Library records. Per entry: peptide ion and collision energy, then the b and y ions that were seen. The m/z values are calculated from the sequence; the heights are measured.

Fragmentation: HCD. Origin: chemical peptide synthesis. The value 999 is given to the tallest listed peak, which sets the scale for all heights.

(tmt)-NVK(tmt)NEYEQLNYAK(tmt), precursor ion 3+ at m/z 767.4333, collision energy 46
344.213 / 999 (b1)
376.276 / 709 (y1)
400.773 / 110 (b3(2+))
443.282 / 410 (b2)
447.313 / 579 (y2)
457.795 / 250 (b4(2+))
522.316 / 629 (b5(2+))
603.848 / 220 (b6(2+))
610.376 / 270 (y3)
629.337 / 10 (y8(2+))
668.369 / 340 (b7(2+))
724.419 / 220 (y4)
732.398 / 160 (b8(2+))
800.539 / 90 (b3)
837.503 / 80 (y5)
845.962 / 20 (b10(2+))
914.582 / 110 (b4)
965.562 / 20 (y6)
1043.625 / 100 (b5)
1206.688 / 40 (b6)
1335.731 / 40 (b7)

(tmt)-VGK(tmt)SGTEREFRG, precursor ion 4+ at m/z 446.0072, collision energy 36
232.140 / 97 (y2)
329.239 / 125 (b1)
332.680 / 527 (y5(2+))
372.263 / 458 (b3(2+))
379.209 / 943 (y3)
386.260 / 69 (b2)
397.201 / 55 (y6(2+))
415.779 / 319 (b4(2+))
425.259 / 305 (b8(3+))
444.289 / 999 (b5(2+))
447.725 / 55 (y7(2+))
465.923 / 55 (y10(3+))
468.273 / 333 (b9(3+))
476.236 / 42 (y8(2+))
484.930 / 389 (y11(3+))
494.813 / 527 (b6(2+))
508.251 / 513 (y4)
517.296 / 347 (b10(3+))
519.752 / 83 (y9(2+))
559.335 / 527 (b7(2+))
698.381 / 83 (y10(2+))
726.891 / 97 (y11(2+))

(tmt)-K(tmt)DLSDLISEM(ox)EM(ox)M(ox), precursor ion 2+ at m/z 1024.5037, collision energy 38
166.053 / 507 (y1)
313.089 / 477 (y2)
565.845 / 661 (b6(2+))
587.428 / 307 (b1)
622.387 / 523 (b7(2+))
665.903 / 215 (b8(2+))
702.455 / 492 (b2)
730.424 / 323 (b9(2+))
803.942 / 61 (b10(2+))
815.539 / 138 (b3)
868.463 / 46 (b11(2+))
902.571 / 46 (b4)
1017.598 / 999 (b5)
1130.682 / 384 (b6)
1243.766 / 215 (b7)
1330.798 / 46 (b8)

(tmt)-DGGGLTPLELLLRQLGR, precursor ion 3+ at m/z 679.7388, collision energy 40
175.119 / 437 (y1)
232.140 / 112 (y2)
315.196 / 25 (y5(2+))
345.197 / 225 (b1)
371.738 / 37 (y6(2+))
402.219 / 62 (b2)
428.280 / 37 (y7(2+))
459.240 / 112 (b3)
473.283 / 225 (y4)
484.822 / 387 (y8(2+))
516.262 / 674 (b4)
549.343 / 37 (y9(2+))
605.885 / 12 (y10(2+))
629.346 / 749 (b5)
654.411 / 200 (y11(2+))
704.935 / 50 (y12(2+))
730.393 / 999 (b6)
742.468 / 37 (y6)
761.477 / 25 (y13(2+))
782.967 / 50 (b13(2+))
789.988 / 25 (y14(2+))
818.499 / 62 (y15(2+))
827.446 / 12 (b7)
847.010 / 524 (y16(2+))
855.552 / 37 (y7)
903.538 / 25 (b15(2+))
932.049 / 125 (b16(2+))
940.530 / 425 (b8)
968.636 / 50 (y8)
1069.573 / 200 (b9)
1097.679 / 25 (y9)
1182.657 / 50 (b10)
1295.741 / 12 (b11)
1307.816 / 75 (y11)
1408.863 / 12 (y12)

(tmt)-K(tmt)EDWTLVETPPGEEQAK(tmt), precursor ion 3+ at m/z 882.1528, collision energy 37
294.218 / 10 (b1(2+))
358.739 / 40 (b2(2+))
376.276 / 320 (y1)
416.252 / 999 (b3(2+))
447.313 / 230 (y2)
494.269 / 100 (y7(2+))
509.292 / 170 (b4(2+))
542.795 / 130 (y8(2+))
559.816 / 559 (b5(2+))
575.371 / 150 (y3)
587.428 / 90 (b1)
616.358 / 290 (b6(2+))
665.892 / 80 (b7(2+))
704.414 / 120 (y4)
716.471 / 50 (b2)
730.414 / 40 (b8(2+))
831.498 / 320 (b3)
833.457 / 60 (y5)
890.478 / 160 (y6)
987.531 / 280 (y7)
1017.577 / 100 (b4)
1084.584 / 150 (y8)
1118.625 / 120 (b5)
1185.631 / 10 (y9)
1231.709 / 90 (b6)
1330.777 / 30 (b7)
1459.820 / 20 (b8)

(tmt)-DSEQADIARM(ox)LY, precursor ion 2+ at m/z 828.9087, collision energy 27
345.197 / 166 (b1)
561.272 / 166 (b3)
608.312 / 250 (b9(2+))
681.830 / 83 (b10(2+))
738.372 / 250 (b11(2+))
760.367 / 83 (b5)
782.423 / 416 (y6)
875.394 / 999 (b6)
988.478 / 166 (b7)
1059.516 / 83 (b8)
1312.620 / 83 (y11)

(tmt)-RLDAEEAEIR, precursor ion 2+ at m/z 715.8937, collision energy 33
175.119 / 460 (y1)
288.203 / 999 (y2)
386.271 / 130 (b1)
488.283 / 140 (y4)
572.296 / 210 (b8(2+))
614.382 / 380 (b3)
617.325 / 50 (y5)
628.838 / 120 (b9(2+))
814.462 / 70 (b5)
817.405 / 420 (y7)
932.432 / 40 (y8)
943.505 / 70 (b6)
1014.542 / 40 (b7)
1045.516 / 150 (y9)
1143.584 / 619 (b8)
1256.668 / 220 (b9)